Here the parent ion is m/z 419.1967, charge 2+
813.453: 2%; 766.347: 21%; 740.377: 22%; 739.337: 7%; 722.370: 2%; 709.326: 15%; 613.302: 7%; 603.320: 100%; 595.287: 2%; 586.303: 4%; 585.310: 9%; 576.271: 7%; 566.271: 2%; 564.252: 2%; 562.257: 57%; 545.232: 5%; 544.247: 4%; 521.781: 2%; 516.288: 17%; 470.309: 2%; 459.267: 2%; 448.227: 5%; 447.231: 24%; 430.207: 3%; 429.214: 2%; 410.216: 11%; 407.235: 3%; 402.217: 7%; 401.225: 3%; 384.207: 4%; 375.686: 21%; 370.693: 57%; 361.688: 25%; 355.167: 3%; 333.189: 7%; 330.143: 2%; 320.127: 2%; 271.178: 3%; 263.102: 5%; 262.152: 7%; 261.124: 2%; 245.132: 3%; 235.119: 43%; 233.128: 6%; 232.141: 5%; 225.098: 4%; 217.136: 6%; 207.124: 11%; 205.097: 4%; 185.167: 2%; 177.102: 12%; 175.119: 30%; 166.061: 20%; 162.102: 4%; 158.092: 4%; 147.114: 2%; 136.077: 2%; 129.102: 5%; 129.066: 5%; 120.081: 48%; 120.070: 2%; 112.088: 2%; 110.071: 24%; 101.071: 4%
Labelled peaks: 101.071 a2 | 112.088 imm. R-NH3 | 120.081 imm. F | 129.066 b2 | 158.092 y1-NH3 | 175.119 y1 | 232.141 y2 | 333.189 y3 | 355.167 y6++ | 430.207 y4-NH3 | 447.231 y4 | 544.247 y5-H2O | 545.232 y5-NH3 | 562.257 y5 | 709.326 y6 | 766.347 y7
Peptide call: AGFDNTGR - 0.99
Chemical formula: C34H52N12O13; Intensity explained: 32%; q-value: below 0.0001; Protein match: Type II toxin-antitoxin system HicA family toxin (Amuc_1362, B2UKR3); Position in protein: 15-22; Order not fixed by the main ion series: none

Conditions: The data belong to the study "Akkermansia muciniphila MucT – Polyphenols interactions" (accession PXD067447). The sample was prepared from Akkermansia muciniphila ATCC BAA-835. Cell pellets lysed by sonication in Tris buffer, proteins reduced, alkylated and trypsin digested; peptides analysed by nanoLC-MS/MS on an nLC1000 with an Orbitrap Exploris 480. Conditions of this sample: strain: MucT (ATCC BAA-835); material: cells; medium: basal medium; treatment: vehicle control; time: 21 h. The enzyme used for digestion was trypsin. Fragmentation by HCD; spectra measured on Orbitrap Exploris 480.